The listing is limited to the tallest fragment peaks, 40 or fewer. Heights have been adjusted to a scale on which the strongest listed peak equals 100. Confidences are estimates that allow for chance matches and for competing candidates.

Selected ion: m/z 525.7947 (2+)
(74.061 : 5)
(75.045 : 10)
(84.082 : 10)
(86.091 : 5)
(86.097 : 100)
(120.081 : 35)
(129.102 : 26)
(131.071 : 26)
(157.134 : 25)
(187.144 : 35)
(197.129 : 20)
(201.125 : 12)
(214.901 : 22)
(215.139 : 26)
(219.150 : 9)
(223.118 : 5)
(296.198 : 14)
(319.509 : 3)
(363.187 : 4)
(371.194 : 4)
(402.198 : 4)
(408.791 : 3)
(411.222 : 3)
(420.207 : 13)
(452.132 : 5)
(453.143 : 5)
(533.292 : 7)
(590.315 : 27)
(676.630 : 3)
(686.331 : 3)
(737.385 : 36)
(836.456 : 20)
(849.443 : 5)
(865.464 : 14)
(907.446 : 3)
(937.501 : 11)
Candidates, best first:
- LTVFGIGSEK - very strong, 99%
Modifications: none | Chemical formula: C48H79N11O15 | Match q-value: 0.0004 | Source protein: Uncharacterized protein (PF3D7_1135400, Q8II11) | Taxon: Plasmodium falciparum | Measured neutral mass: 1049.575 Da | Order not shown by the fragments: S8-K10
What each peak is:
m/z 74.061: imm T
m/z 84.082: imm K-NH3
m/z 86.097: imm L/I
m/z 120.081: imm F
m/z 129.102: y1-H2O
m/z 187.144: a2
m/z 197.129: b2-H2O
m/z 201.125: internal-TV
m/z 215.139: b2
m/z 296.198: b3-H2O
m/z 363.187: y3
m/z 402.198: y4-H2O
m/z 420.207: y4
m/z 533.292: y5
m/z 590.315: y6
m/z 737.385: y7
m/z 836.456: y8
m/z 937.501: y9

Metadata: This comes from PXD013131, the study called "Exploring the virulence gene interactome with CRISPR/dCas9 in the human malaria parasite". Taxon: Plasmodium falciparum 3D7. Sample details: strain: 3D7. The proteins had been digested by trypsin. Fragmentation by HCD; spectra measured on Q Exactive HF-X.